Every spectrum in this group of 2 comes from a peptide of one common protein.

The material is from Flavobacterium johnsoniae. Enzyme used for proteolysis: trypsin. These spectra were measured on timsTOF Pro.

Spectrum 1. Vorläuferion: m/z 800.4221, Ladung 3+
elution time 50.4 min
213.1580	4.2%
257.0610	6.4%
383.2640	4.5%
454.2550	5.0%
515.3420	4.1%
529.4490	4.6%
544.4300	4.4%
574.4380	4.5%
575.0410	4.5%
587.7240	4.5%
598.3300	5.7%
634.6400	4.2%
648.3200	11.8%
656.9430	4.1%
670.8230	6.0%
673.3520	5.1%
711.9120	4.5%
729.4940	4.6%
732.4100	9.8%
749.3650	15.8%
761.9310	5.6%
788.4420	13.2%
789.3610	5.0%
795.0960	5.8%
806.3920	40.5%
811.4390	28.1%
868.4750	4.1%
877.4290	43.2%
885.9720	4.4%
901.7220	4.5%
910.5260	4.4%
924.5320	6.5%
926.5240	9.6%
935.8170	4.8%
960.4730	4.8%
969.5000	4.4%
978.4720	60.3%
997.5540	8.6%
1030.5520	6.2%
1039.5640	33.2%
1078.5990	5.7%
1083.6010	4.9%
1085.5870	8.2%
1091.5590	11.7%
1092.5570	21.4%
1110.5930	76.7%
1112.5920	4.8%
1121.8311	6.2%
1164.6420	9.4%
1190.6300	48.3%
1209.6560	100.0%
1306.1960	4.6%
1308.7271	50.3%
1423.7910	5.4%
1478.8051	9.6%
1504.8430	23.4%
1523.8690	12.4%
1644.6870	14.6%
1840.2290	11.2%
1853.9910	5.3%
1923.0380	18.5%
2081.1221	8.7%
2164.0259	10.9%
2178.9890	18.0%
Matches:
#1 LRENINALDAVVITAGTLESGDK: 90%
Identified fragments: y6 648.3200, y7 749.3650, y8 806.3920, y9 877.4290, y10 978.4720, y11 1091.5590, y12 1190.6300, b7 811.4390, b8 924.5320, b9 1039.5640, b10 1110.5930, b11 1209.6560, b12 1308.7271, b14^2+ 761.9310, b19^2+ 997.5540, b20 2081.1221, y8-NH3 789.3610, y10-H2O 960.4730, b8-NH3^2+ 454.2550, b14-H2O 1504.8430, b15-H2O^2+ 788.4420, VI internal 213.1580, AVVI internal 383.2640

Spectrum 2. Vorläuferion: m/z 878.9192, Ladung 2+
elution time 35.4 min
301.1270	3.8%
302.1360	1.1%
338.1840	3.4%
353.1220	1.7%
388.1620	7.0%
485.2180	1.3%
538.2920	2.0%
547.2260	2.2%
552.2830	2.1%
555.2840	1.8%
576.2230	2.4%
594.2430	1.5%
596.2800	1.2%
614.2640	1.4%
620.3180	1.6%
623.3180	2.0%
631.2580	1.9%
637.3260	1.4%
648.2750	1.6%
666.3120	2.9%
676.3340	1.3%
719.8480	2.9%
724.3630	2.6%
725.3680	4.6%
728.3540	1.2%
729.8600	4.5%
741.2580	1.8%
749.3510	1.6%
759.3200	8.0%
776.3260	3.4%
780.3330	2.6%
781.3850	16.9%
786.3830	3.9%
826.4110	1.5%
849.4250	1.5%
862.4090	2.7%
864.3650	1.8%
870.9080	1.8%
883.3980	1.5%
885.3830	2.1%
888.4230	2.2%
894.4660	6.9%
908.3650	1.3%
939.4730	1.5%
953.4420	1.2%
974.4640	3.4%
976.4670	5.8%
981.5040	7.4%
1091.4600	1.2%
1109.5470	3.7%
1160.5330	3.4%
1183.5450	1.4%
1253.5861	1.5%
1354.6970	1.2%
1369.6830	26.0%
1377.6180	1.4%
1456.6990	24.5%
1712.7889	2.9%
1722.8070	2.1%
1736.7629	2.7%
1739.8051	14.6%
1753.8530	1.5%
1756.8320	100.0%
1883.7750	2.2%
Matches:
#1 WNSPYQSLGGETVYR: 99%
Identified fragments: y2 338.1840, y4 538.2920, y6 724.3630, y7 781.3850, y8 894.4660, y9 981.5040, y10 1109.5470, y10^2+ 555.2840, y12 1369.6830, y13 1456.6990, b2 301.1270, b3 388.1620, b4 485.2180, b5 648.2750, b6 776.3260, b8 976.4670, y12-H2O^2+ 676.3340, y13-H2O^2+ 719.8480, b5-NH3 631.2580, b6-NH3 759.3200, precursor 1756.8320
Looks chimeric with: YDVSEWSYTAAGNYK, 2+, precursor 877.39. Ions: b5 594.2430, y6 623.3180, y9 974.4640, y10 1160.5330

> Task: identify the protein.
Outer membrane cobalamin receptor protein (SAMN05444388_102490, A0A1M5JE59).

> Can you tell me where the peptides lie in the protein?
LRENINALDAVVITAGTLESGDK (94-116), WNSPYQSLGGETVYR (276-290).

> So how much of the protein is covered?
covered=38; length=719 residues; coverage=5%